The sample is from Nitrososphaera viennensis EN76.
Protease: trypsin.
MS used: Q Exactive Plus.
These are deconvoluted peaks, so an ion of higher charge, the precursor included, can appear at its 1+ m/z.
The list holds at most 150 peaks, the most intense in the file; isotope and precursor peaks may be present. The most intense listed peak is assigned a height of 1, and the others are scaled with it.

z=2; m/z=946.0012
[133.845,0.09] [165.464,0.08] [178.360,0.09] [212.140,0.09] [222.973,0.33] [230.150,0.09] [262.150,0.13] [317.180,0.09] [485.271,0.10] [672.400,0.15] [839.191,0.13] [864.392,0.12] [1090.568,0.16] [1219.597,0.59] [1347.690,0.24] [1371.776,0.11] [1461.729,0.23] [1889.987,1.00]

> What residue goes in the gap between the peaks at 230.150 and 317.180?
The interval measures 87.030 and matches serine (S), residue mass 87.032.

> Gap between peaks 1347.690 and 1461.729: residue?
The step is 114.039; asparagine (N) has residue mass 114.043 and matches it.

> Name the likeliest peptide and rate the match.
#1 TKSINKEILFYYESR | confident, 99%

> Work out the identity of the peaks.
212.140 is b2-H2O, 230.150 is b2, 262.150 is y2, 317.180 is b3, 485.271 is int(INKE), 672.400 is b6, 864.392 is y6, 1090.568 is y8, 1219.597 is y9, 1347.690 is y10, 1461.729 is y11

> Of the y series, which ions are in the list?
y2, y6, y8, y9, y10 and y11.

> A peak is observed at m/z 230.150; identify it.
The signal at m/z 230.150 corresponds to b2, namely the first 2 residues (TK), charge 1+.

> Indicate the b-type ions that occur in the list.
b2, b3 and b6.